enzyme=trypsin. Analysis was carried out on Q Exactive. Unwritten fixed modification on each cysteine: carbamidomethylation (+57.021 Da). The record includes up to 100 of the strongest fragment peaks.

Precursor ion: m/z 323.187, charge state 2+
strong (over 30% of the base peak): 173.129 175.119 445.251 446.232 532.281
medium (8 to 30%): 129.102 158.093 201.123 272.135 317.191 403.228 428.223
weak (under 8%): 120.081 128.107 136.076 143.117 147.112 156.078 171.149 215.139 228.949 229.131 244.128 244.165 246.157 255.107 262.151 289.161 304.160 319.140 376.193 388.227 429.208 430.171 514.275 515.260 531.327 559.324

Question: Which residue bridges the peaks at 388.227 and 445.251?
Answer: The gap amounts to 57.024; the matching residue is glycine (G) at residue mass 57.021.

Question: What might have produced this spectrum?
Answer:
1. LSGAAAR (high, 99%)

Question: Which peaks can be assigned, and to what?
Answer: 158.093 y1-NH3; 173.129 a2; 175.119 y1; 201.123 b2; 229.131 y2-NH3; 246.157 y2; 317.191 y3; 388.227 y4; 428.223 y5-NH3; 445.251 y5; 514.275 y6-H2O; 515.260 y6-NH3; 532.281 y6

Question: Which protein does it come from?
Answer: Cyclin-dependent kinase 4 inhibitor D (Cdkn2d, Q6P4Z7), residues 12 to 18; it is shared, with other genes numbering 1.